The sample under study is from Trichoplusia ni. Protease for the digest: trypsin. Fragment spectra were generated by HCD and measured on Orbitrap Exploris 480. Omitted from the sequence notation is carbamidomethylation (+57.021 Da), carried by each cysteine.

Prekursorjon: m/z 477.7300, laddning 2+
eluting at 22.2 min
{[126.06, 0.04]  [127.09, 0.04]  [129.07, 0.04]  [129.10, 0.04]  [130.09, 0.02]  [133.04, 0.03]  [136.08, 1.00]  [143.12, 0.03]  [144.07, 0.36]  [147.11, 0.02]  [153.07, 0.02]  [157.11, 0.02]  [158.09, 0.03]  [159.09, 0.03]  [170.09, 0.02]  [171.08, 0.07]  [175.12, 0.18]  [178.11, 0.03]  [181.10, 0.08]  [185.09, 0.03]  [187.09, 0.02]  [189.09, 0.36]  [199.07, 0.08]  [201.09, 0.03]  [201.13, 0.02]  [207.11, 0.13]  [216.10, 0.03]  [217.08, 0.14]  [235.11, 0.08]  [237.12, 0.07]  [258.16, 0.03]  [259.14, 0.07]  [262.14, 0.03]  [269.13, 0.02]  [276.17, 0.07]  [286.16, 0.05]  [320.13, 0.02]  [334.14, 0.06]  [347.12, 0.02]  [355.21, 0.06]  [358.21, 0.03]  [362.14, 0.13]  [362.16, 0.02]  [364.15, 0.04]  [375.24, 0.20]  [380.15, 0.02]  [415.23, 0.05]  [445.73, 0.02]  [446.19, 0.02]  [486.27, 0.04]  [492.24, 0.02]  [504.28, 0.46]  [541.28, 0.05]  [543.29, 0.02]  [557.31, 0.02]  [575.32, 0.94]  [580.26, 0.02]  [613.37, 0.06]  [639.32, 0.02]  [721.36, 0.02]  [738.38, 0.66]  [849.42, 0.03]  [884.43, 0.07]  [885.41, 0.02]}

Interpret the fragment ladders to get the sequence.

The precursor is at m/z 477.7300, its charge is 2+, and its neutral mass is 953.445 Da.

y-ion series, C-terminus onward, starting at 19.018 (water plus a proton):
y1 175.12: +156.10 = R
y2 276.17: +101.05 = T
y3 375.24: +99.07 = V
y4 504.28: +129.04 = E
y5 575.32: +71.04 = A
y6 738.38: +163.06 = Y
Difference between MH+ and the last y ion: 216.07 = a gap that may be D + T, or E + S (this step gives no order)

In the b series, reading runs from the N-terminus and begins at a proton (1.007):
b2 217.08: +216.07 = a gap that may be D + T, or E + S (this step gives no order)
b3 380.15: +163.07 = Y

Sequence with mass gaps: <216.07>YAEVTR.

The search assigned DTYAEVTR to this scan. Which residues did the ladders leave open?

Gap 216.07 -> DT (216.075)
Peptide mass: 953.445 Da (calculated).

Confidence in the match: 99%
Fragment assignments: y1 = 175.12, y2 = 276.17, y3 = 375.24, y4 = 504.28, y5 = 575.32, y6 = 738.38, b2 = 217.08, b3 = 380.15, y1-H2O = 157.11, y1-NH3 = 158.09, y2-H2O = 258.16, y2-NH3 = 259.14, y3-NH3 = 358.21, y4-H2O = 486.27, y5-H2O = 557.31, b2-H2O = 199.07, b3-H2O = 362.14, a2 = 189.09, AE internal = 201.09, VT internal = 201.13, YA-CO internal = 207.11, YA internal = 235.11, YAE internal = 364.15, imm(Y) = 136.08